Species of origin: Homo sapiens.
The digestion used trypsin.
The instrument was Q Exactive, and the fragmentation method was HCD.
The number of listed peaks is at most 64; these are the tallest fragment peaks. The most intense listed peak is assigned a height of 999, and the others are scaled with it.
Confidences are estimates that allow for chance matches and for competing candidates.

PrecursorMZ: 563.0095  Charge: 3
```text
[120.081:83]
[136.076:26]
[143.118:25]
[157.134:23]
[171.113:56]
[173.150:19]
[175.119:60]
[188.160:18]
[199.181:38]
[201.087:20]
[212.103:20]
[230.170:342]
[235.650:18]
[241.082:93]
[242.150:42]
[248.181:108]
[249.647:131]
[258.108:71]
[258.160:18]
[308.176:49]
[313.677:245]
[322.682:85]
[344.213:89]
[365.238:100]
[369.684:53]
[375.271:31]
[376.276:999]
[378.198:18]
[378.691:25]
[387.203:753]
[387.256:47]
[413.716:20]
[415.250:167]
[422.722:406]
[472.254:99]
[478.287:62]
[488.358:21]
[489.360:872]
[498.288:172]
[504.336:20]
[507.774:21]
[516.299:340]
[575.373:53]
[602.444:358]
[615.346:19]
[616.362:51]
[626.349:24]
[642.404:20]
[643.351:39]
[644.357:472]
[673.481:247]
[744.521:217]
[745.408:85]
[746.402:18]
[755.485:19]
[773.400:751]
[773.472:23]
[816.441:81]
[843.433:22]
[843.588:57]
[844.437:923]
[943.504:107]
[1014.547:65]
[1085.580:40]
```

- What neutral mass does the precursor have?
  1686.007 Da, found by subtracting 1.00728 from the m/z and multiplying the difference by 3.

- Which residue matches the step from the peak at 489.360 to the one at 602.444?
  Delta = 113.084; match: leucine or isoleucine (L/I) (residue mass 113.084).

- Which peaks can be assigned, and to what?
  internal AV-28 143.118 | internal AV 171.113 | internal EA 201.087 | cleaved tag 230.170 | internal AVA 242.150 | internal QE 258.108 | b1 344.213 | y1 376.276 | a2 387.256 | b2 415.250 | y2 489.360 | b3-18 498.288 | b3 516.299 | y3 602.444 | a4 616.362 | b4-18 626.349 | b4 644.357 | y4 673.481 | y5 744.521 | a5 745.408 | b5 773.400 | a6 816.441 | y6 843.588 | b6 844.437 | b7 943.504 | b8 1014.547 | b9 1085.580

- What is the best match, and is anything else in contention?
  (tmt)-NATQEAVAALLK(tmt), very high, 99%

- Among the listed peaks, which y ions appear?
  y1, y2, y3, y4, y5 and y6.

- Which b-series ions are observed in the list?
  b1, b2, b3, b4, b5, b6, b7, b8 and b9.